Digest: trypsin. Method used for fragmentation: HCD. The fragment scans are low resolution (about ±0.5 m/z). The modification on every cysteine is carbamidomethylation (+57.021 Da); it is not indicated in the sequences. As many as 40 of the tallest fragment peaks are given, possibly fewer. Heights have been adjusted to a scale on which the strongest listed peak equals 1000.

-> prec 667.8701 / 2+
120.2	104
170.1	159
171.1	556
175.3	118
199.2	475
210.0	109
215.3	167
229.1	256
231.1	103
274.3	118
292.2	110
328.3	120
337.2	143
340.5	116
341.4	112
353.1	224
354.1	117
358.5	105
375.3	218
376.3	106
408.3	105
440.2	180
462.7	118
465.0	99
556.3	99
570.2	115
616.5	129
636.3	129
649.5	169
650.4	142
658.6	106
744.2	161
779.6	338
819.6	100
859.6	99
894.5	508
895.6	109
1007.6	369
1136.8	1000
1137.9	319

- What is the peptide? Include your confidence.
  VVELDYQLTVR - high

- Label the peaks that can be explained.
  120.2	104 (?)
170.1	159 (?)
171.1	556 (a2)
175.3	118 (y1)
199.2	475 (b2)
210.0	109 (?)
215.3	167 (?)
229.1	256 (?)
231.1	103 (?)
274.3	118 (y2)
292.2	110 (?)
328.3	120 (b3)
337.2	143 (?)
340.5	116 (?)
341.4	112 (?)
353.1	224 (?)
354.1	117 (?)
358.5	105 (?)
375.3	218 (y3)
376.3	106 (?)
408.3	105 (?)
440.2	180 (?)
462.7	118 (?)
465.0	99 (?)
556.3	99 (b5)
570.2	115 (?)
616.5	129 (y5)
636.3	129 (?)
649.5	169 (?)
650.4	142 (?)
658.6	106 (?)
744.2	161 (?)
779.6	338 (y6)
819.6	100 (a7)
859.6	99 (?)
894.5	508 (y7)
895.6	109 (y7 M+1)
1007.6	369 (y8)
1136.8	1000 (y9)
1137.9	319 (y9 M+1)